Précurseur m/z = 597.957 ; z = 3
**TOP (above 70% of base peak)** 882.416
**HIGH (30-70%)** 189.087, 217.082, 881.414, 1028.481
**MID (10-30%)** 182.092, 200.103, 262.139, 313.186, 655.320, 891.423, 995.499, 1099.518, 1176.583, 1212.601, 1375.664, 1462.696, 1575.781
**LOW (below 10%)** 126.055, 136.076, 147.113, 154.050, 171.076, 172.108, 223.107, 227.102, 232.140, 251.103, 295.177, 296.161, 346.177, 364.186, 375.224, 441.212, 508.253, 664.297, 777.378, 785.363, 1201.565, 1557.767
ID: SELSYLAHNLC(cam)EIDK
Match probability: 0.99
Not ruled out: none
Modified residues: carbamidomethylation on C11; Molecular formula: C77H122N20O27S; Monoisotopic mass: 1790.8509 Da; Matched intensity: 48%; Cleavages seen: 12 of 14; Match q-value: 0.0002; Precursor neutral mass: 1790.849 Da; Order not fixed by the main ion series: S1-E2, C11-E12
Assigned peaks: imm Y 136.076, y1 147.113, a2 189.087, b2 217.082, int. SY-28 223.107, int. SY 251.103, y2 262.139, int. LSY-18 346.177, int. LSY 364.186, y3 375.224, y5 664.297, y6 777.378, y7 891.423, y8 1028.481, y9 1099.518, y10 1212.601, y11 1375.664, y12 1462.696, y13-18 1557.767, y13 1575.781
Probable co-eluting peptide: QAIPEFFEGR [z=2] - b2 200.103, y2 232.140, b3 313.186, y4 508.253, y5 655.320, y7 881.414

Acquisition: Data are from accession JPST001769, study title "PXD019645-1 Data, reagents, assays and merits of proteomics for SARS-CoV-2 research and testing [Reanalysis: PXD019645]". Cell line proteomes, likely fractionated for deep coverage and in part stable isotope labelled; LC-MS/MS on Orbitrap Fusion Lumos; reprocessed with MaxQuant. Cleaved with trypsin. The instrument used was Orbitrap Fusion Lumos.